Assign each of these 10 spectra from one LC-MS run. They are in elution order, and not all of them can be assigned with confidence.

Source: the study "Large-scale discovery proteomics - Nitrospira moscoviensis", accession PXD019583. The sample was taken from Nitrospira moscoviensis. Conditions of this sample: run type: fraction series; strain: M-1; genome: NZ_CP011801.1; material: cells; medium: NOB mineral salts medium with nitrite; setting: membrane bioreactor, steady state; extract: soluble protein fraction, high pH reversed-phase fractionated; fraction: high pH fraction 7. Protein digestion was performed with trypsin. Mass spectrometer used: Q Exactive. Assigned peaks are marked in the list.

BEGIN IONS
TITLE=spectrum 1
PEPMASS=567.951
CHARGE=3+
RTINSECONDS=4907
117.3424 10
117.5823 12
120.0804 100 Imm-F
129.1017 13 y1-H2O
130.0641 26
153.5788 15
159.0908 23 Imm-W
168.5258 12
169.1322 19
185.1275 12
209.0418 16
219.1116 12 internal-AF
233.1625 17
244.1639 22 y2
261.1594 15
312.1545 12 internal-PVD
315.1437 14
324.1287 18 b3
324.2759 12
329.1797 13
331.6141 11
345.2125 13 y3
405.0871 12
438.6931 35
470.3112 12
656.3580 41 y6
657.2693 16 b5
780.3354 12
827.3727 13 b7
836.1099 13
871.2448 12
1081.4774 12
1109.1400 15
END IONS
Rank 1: DHAWFVAFAPVDTPK picked at isotope +1
Confidence: 90%
Calculated monoisotopic mass: 1699.8358 Da; Matched intensity: 47%; Cleavages seen: 6 of 14; Precursor neutral mass: 1700.831 Da (M+1 peak); Residues the ladder does not order: D1-A3, W4-F5, V6-A7, F8-A9, P10-D12, P14-K15

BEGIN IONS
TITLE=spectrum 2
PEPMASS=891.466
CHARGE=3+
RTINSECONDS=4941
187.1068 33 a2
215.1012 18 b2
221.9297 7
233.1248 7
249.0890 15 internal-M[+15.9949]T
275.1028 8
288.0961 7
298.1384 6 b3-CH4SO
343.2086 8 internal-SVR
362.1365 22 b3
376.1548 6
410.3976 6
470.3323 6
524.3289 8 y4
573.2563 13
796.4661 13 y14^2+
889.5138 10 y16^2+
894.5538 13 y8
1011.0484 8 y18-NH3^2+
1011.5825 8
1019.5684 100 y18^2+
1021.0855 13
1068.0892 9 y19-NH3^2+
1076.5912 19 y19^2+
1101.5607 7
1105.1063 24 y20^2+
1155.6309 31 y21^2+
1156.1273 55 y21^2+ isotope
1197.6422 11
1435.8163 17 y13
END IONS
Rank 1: DVM[+15.9949]TGNPYSVRPETTLGTLVHVLR picked at isotope +1
Confidence: 90%
Calculated monoisotopic mass: 2670.3799 Da; Matched intensity: 80%; Cleavages seen: 10 of 23; Precursor neutral mass: 2671.376 Da (M+1 peak); Residues the ladder does not order: D1-V2, P7-Y8, S9-V10, P12-L16, G17-V20, H21-R24

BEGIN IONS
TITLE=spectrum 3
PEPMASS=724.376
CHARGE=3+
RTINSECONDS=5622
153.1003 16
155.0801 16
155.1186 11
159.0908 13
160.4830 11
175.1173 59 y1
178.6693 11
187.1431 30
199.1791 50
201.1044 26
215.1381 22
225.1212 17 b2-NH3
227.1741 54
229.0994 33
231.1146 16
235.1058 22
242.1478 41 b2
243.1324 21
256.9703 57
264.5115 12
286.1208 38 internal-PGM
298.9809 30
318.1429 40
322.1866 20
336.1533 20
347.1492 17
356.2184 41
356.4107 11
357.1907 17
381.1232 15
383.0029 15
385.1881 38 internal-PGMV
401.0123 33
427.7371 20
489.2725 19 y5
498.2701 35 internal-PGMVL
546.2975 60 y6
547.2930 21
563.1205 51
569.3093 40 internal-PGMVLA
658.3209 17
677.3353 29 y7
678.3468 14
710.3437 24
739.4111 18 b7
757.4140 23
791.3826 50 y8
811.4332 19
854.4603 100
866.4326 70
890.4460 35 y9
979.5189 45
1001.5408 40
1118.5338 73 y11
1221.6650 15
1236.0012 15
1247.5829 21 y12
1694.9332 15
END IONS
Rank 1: LQPGMVLAIEPMVNMGGSAVR picked at isotope +1
Confidence: 99%
Calculated monoisotopic mass: 2169.1108 Da; Matched intensity: 33%; Cleavages seen: 10 of 20; Precursor neutral mass: 2170.106 Da (M+1 peak); Residues the ladder does not order: L1-Q2, P3-L7, A8-I9, P11-M12, G17-V20

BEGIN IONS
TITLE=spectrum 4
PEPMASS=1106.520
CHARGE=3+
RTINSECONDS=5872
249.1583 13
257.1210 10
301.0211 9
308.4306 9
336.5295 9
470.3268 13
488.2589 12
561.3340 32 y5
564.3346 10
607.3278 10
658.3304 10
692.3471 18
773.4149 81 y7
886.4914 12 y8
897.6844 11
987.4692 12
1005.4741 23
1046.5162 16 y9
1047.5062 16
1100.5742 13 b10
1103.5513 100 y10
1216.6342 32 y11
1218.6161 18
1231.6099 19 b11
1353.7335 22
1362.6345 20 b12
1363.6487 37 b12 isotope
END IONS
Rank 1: VPLGDGRYEIMMTSGC[+57.0215]ANFIGC[+57.0215]IPDATTLR picked at isotope +2
Confidence: 70%
Alternative assignments: VPLGDGRYEIMMTSGC[+57.0215]AN[+0.9840]FIGC[+57.0215]IPDATTLR picked at isotope +1 [15%]
The 1 Da shift has two readings: isotope or deamidation.
Precursor neutral mass: 3316.538 Da (M+2 peak)

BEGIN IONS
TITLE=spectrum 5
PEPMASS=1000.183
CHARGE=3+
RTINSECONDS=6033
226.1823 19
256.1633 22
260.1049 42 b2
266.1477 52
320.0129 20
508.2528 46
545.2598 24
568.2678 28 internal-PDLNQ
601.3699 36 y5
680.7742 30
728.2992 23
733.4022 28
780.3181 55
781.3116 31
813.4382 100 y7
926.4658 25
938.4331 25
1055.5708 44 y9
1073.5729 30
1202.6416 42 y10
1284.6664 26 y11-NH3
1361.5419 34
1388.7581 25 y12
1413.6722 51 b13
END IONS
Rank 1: MQSIITM[+15.9949]LHDGGIPVSVFIEPDLNQVK picked at isotope +1
Confidence: 90%
Calculated monoisotopic mass: 2996.5351 Da; Matched intensity: 46%; Cleavages seen: 7 of 26; Precursor neutral mass: 2997.527 Da (M+1 peak); Residues the ladder does not order: M1-Q2, S3-I13, P14-V15, S16-V17, I19-E20, P21-D22, L23-K27

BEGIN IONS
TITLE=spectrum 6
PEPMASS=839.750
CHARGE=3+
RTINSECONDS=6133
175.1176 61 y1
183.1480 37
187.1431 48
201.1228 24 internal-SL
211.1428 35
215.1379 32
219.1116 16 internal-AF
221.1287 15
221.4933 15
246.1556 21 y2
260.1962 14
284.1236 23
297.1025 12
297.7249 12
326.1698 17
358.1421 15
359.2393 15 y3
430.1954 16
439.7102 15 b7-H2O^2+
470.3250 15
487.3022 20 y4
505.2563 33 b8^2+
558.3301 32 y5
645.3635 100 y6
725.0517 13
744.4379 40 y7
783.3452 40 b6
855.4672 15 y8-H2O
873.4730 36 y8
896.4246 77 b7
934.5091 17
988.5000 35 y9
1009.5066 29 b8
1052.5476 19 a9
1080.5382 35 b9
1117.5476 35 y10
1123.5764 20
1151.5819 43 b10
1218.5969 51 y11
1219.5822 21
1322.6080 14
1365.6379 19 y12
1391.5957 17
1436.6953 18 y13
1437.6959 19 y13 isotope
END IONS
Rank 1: RDFYNSLLAAFTEDEVSAQLAR picked at isotope +1
Confidence: 99%
Calculated monoisotopic mass: 2515.2343 Da; Matched intensity: 67%; Cleavages seen: 16 of 21; Precursor neutral mass: 2516.228 Da (M+1 peak); Residues the ladder does not order: R1-S6

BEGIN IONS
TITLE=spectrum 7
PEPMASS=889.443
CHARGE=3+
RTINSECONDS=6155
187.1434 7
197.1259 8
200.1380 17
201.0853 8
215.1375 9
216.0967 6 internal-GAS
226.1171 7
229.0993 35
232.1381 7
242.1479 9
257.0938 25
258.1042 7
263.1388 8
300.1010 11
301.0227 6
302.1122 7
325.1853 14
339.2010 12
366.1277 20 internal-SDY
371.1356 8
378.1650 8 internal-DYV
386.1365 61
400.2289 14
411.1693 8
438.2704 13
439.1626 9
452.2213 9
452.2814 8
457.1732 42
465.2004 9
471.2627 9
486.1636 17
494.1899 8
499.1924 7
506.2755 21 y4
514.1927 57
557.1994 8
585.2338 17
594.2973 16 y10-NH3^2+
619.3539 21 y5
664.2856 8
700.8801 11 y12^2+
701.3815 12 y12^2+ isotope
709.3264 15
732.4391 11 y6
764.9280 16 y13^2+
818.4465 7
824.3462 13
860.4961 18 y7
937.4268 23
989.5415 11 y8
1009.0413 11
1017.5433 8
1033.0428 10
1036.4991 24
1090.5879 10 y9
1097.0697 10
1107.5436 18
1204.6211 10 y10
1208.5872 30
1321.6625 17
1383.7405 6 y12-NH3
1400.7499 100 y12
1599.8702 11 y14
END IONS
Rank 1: C[+57.0215]LEAGASDYVAKPVNTEQLLSMLR picked at isotope +1
Confidence: 90%
Calculated monoisotopic mass: 2664.3251 Da; Matched intensity: 31%; Cleavages seen: 10 of 23; Precursor neutral mass: 2665.307 Da (M+1 peak); Residues the ladder does not order: C1-V10, P13-V14, S21-R24

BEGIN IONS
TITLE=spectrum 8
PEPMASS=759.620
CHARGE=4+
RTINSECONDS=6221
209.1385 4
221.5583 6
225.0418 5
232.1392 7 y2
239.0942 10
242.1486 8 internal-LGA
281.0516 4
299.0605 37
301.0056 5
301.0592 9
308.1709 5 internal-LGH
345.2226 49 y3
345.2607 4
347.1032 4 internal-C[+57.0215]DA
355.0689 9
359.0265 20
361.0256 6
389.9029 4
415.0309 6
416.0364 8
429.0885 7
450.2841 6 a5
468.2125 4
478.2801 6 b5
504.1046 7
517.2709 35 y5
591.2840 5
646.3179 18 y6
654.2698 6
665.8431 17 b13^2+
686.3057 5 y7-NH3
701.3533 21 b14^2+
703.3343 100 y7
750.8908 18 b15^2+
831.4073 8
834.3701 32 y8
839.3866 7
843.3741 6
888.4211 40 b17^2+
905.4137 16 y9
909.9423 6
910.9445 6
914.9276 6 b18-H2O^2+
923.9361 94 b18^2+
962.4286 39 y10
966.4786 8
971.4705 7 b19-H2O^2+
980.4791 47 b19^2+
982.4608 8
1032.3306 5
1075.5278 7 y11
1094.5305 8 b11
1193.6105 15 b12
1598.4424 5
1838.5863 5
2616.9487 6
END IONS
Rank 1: GLLGHSDSDVLVHAVC[+57.0215]DALLGAMGEGDLGR picked at isotope +1
Confidence: 99%
Calculated monoisotopic mass: 3033.4648 Da; Matched intensity: 72%; Cleavages seen: 17 of 29; Precursor neutral mass: 3034.451 Da (M+1 peak); Residues the ladder does not order: G1-H5, S6-L11, C16-D17, G26-D27, G29-R30

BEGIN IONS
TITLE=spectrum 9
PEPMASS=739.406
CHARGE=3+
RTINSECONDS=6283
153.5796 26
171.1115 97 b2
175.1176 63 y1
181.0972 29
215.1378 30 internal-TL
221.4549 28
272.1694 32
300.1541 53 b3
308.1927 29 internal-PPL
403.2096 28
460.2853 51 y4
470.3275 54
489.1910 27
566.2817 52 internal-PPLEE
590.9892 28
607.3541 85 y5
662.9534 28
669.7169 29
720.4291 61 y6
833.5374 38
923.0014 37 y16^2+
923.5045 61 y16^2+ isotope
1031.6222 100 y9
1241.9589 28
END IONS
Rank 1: AVEAPPLEEFTPTLLFALTR picked at isotope +1
Confidence: 90%
Calculated monoisotopic mass: 2214.1936 Da; Matched intensity: 66%; Cleavages seen: 8 of 19; Precursor neutral mass: 2215.196 Da (M+1 peak); Residues the ladder does not order: A1-V2, P5-T11, P12-L14, A17-T19

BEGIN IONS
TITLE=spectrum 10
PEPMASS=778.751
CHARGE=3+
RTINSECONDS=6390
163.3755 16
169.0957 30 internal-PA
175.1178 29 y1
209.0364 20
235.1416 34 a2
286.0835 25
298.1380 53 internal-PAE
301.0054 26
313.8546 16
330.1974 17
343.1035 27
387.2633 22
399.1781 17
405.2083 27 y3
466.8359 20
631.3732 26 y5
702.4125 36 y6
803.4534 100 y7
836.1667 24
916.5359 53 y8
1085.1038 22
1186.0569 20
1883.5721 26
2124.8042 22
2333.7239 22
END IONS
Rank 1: VYNPAFDVTPAELITAIITER picked at isotope +1
Confidence: 90%
Calculated monoisotopic mass: 2332.2315 Da; Matched intensity: 53%; Cleavages seen: 6 of 20; Precursor neutral mass: 2333.231 Da (M+1 peak); Residues the ladder does not order: V1-L13, T19-E20